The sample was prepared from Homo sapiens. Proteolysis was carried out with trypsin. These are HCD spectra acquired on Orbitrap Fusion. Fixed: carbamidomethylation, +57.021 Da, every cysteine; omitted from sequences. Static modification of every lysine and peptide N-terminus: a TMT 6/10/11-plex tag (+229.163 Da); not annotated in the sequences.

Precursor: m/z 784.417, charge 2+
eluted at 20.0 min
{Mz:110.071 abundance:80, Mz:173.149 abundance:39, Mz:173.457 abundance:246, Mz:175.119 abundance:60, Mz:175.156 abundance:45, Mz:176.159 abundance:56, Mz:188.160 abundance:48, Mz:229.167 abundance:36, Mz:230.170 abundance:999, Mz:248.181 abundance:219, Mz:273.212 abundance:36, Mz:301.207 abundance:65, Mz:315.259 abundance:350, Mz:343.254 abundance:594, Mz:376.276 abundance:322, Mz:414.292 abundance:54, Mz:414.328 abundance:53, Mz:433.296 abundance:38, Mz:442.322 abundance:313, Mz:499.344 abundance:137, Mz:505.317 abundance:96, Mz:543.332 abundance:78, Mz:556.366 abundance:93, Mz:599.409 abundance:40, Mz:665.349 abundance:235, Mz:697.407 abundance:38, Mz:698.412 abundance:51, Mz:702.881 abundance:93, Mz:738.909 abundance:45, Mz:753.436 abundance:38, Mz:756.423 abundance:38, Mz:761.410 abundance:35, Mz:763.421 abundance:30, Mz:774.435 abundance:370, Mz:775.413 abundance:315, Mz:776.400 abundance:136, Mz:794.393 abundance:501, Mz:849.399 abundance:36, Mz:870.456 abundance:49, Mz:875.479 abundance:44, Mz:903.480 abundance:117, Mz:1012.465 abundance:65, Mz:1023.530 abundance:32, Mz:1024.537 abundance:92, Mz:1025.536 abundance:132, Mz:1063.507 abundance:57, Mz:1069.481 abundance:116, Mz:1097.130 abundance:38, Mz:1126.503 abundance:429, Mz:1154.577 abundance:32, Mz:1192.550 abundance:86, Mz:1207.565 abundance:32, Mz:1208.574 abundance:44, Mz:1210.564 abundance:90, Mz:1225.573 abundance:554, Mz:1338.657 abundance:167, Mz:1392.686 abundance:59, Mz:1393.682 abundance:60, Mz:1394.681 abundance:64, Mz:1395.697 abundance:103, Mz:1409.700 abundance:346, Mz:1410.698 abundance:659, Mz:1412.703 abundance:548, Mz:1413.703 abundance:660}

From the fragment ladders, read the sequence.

For precursor m/z 784.417 and charge 2+: neutral mass 1566.819 Da.

y ions, from the C-terminus, starting at water plus a proton (19.018):
y1 376.276: +357.258 = K(+229.16)
y2 505.317: +129.041 = E
y3 665.349: +160.032 = C(+57.02)
y4 794.393: +129.044 = E
y ion 1012.465: +218.072 = a gap that could be A + M(+15.99), or M + S
y ion 1069.481: +57.016 = G
y ion 1126.503: +57.022 = G
y ion 1225.573: +99.070 = V
Last y ion to whole peptide (MH+): 342.25 = L/I with the terminal +229.16

The b ions, taken from the N-terminus, build up from a proton (1.007):
b1 343.254: +342.247 = L/I with the terminal +229.16
b2 442.322: +99.068 = V
b3 499.344: +57.022 = G
b4 556.366: +57.022 = G
b ion 774.435: +218.069 = a gap that could be A + M(+15.99), or M + S
b ion 903.480: +129.045 = E
b ion 1063.507: +160.027 = C(+57.02)
b ion 1192.550: +129.043 = E
From the last b ion to the whole peptide (MH+ - H2O): 357.27 = K(+229.16)

The steps fix LVGG[gap 218.069]ECEK, where a mass stands for residues that they leave open. Each L may be isoleucine.

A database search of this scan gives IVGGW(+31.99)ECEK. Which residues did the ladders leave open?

- W(+31.99): calculated 218.069, observed 218.069
Whole peptide: calculated 1566.812 Da, measured 1566.819.

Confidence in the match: fairly high, 90%
Explained peaks:
230.170  cleaved tag
343.254  b1
1225.573  y8
794.393  y4
1126.503  y7
774.435  b5
315.259  a1
376.276  y1
775.413  prec-18^2
442.322  b2
665.349  y3
499.344  b3
903.480  b6
1069.481  y6
505.317  y2
556.366  b4
1192.550  b8
1012.465  y5
1063.507  b7
414.328  a2
875.479  a6
1208.574  y8-18 isotope
756.423  b5-18
1207.565  y8-18